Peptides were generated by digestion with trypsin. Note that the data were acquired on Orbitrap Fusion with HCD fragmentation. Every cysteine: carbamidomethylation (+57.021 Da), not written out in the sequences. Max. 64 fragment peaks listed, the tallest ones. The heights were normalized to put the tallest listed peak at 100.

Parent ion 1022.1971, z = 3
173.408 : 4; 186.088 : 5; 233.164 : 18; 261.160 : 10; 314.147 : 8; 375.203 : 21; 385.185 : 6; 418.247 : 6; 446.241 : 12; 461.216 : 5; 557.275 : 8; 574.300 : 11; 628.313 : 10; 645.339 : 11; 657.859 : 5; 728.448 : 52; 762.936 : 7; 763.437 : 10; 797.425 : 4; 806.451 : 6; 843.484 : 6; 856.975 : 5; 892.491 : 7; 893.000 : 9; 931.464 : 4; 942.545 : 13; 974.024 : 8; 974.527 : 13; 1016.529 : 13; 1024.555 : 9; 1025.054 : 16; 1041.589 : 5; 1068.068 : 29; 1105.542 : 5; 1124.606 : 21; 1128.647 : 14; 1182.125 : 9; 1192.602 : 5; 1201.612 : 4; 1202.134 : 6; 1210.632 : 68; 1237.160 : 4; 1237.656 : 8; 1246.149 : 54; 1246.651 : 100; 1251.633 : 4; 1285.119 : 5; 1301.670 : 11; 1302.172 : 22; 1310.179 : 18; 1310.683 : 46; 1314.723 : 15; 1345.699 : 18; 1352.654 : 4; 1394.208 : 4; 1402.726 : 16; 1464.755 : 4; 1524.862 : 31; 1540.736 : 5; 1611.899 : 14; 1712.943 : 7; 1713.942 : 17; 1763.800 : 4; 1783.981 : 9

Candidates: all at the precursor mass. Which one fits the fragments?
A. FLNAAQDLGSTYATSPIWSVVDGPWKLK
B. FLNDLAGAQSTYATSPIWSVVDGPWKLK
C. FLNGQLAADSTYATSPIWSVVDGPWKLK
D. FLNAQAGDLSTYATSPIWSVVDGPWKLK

The answer is D. In terms of matched b and y ions, the counts are 28 for A, 24 for B, 24 for C and 31 for D.

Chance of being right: 99%
Ions assigned: 186.088 [int NA] | 233.164 [a_2] | 261.160 [b_2] | 314.147 [int NAQ] | 375.203 [b_3] | 385.185 [int NAQA] | 418.247 [a_4] | 446.241 [b_4] | 557.275 [b_5-NH3] | 574.300 [b_5] | 628.313 [b_6-NH3] | 645.339 [b_6] | 657.859 [y_11++] | 728.448 [y_6] | 762.936 [y_13++] | 763.437 [y_13++ isotope] | 806.451 [y_14++] | 843.484 [y_7] | 856.975 [y_15++] | 892.491 [y_16++] | 893.000 [y_16++ isotope] | 942.545 [y_8] | 974.024 [y_17++] | 974.527 [y_17++ isotope] | 1016.529 [precursor-NH3+++] | 1024.555 [y_18++] | 1025.054 [y_18++ isotope] | 1068.068 [y_19++] | 1124.606 [y_20++] | 1128.647 [y_10] | 1182.125 [y_21++] | 1210.632 [y_22++] | 1246.149 [y_23++] | 1246.651 [y_23++ isotope] | 1301.670 [y_24-NH3++] | 1302.172 [y_24-NH3++ isotope] | 1310.179 [y_24++] | 1310.683 [y_24++ isotope] | 1314.723 [y_11] | 1345.699 [y_25++] | 1352.654 [b_13] | 1394.208 [b_26-H2O++] | 1402.726 [y_26++] | 1524.862 [y_13] | 1540.736 [b_15] | 1611.899 [y_14] | 1712.943 [y_15] | 1783.981 [y_16]